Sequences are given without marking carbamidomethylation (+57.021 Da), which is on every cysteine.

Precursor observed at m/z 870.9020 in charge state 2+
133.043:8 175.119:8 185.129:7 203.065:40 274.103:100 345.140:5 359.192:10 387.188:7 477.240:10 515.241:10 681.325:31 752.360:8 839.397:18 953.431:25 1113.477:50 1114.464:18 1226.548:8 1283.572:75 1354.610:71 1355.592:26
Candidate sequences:
* SDAIAGLCNSAGFGTSGR, 0.99
PTMs: only the fixed ones
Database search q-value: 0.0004
Precursor neutral mass: 1739.789 Da
Residues the ladder does not order: S1-D2, G12-F13, G14-G17
Fragment assignments: 274.103 is b3, 1283.572 is y13, 1354.610 is y14, 1113.477 is y11, 203.065 is b2, 681.325 is y7, 953.431 is y10, 839.397 is y9, 515.241 is b6, 359.192 is a4, 477.240 is y5, 1226.548 is y12, 752.360 is y8, 133.043 is imm(C(cam)), 175.119 is y1, 185.129 is AI internal, 387.188 is b4

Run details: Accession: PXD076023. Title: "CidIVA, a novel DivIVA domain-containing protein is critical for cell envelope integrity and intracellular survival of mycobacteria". FLAG immunoprecipitation from cell lysates; reduction with TCEP, alkylation with iodoacetamide, trypsin digestion 16 h at 37 °C, C18 cleanup; LC-MS/MS on Orbitrap, Proteome Discoverer results. Sample details: organism: Mycobacterium smegmatis; material: cell lysate immunoprecipitate; treatment: anti-FLAG pull-down; time: 12 h growth. The protease here was trypsin. Recorded with HCD fragmentation (instrument: orbitrap).